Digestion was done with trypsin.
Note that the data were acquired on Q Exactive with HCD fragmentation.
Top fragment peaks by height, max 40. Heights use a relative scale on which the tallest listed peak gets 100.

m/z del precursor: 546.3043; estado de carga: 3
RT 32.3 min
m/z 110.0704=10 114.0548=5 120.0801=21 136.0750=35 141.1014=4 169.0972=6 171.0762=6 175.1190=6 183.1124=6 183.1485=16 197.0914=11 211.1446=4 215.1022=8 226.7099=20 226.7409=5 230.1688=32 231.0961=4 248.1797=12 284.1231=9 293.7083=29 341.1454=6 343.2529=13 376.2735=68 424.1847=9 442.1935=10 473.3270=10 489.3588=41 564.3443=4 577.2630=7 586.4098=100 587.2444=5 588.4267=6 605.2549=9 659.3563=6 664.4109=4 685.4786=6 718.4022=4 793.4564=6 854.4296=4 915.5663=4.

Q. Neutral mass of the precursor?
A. 1635.891 Da, which is the difference m/z − 1.00728 multiplied by 3.

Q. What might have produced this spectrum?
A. (ac)-ATSGTYVTEVPLK(tmt)
Conf.: 99%

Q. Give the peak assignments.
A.
586.4098: y3
376.2735: y1
489.3588: y2
136.0750: immonium Y
230.1688: intact tag
293.7083: y3²⁺
183.1485: PL-CO internal
197.0914: b2-H2O
442.1935: b5-H2O
605.2549: b6-H2O
284.1231: b3-H2O
215.1022: b2
685.4786: y4
341.1454: b4-H2O
114.0548: b1
231.0961: TE internal
211.1446: PL internal
915.5663: y6

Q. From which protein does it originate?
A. MLP-like protein 328 (MLP328, Q9ZVF3), residues 2 to 14 (shared; other genes: 14).